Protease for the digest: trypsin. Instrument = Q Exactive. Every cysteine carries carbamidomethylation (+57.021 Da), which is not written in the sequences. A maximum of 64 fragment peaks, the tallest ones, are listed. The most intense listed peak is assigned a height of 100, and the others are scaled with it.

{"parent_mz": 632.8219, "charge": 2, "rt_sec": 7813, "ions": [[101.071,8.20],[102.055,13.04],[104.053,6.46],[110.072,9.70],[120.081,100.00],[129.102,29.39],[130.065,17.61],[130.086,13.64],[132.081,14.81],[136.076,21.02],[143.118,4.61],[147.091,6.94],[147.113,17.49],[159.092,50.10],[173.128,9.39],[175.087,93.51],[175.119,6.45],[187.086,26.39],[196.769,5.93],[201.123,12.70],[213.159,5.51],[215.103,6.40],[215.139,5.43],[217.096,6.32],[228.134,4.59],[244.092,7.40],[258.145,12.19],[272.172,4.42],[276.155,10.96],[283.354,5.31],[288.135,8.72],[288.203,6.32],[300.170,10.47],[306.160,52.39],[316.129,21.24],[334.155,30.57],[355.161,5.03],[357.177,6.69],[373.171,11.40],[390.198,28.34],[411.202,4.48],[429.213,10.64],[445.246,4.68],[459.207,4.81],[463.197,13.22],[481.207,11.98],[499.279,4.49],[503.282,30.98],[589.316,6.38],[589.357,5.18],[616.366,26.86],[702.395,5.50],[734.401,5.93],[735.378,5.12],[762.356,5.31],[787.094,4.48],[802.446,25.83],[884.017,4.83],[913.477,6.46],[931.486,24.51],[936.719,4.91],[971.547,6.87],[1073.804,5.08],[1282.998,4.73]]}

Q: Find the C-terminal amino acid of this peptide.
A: Lysine [K].

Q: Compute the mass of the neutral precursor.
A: That works out to 1263.629 Da: (m/z − 1.00728) × 2.

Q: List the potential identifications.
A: FWEWLINEK
Probability correct: 0.99
Also possible: none found

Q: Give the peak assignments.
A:
102.055 → imm. E
120.081 → imm. F
129.102 → y1-18
130.086 → y1-17
147.113 → y1
159.092 → imm. W
228.134 → internal-IN
244.092 → internal-NE
258.145 → y2-18
276.155 → y2
288.135 → internal-WE-28
300.170 → y5-17^2+
306.160 → a2
316.129 → internal-WE
334.155 → b2
357.177 → internal-INE
373.171 → y3-17
390.198 → y3
411.202 → internal-EWL-18
429.213 → internal-EWL
463.197 → b3
503.282 → y4
616.366 → y5
762.356 → b5
802.446 → y6
913.477 → y7-18
931.486 → y7

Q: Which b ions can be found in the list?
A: b2, b3 and b5.

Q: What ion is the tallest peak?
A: That peak, m/z 120.081, is imm. F: the immonium ion of phenylalanine.

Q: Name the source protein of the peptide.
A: Glucuronokinase with putative uridyl pyrophosphorylase (A0A8C4DY47), residues 217 to 225.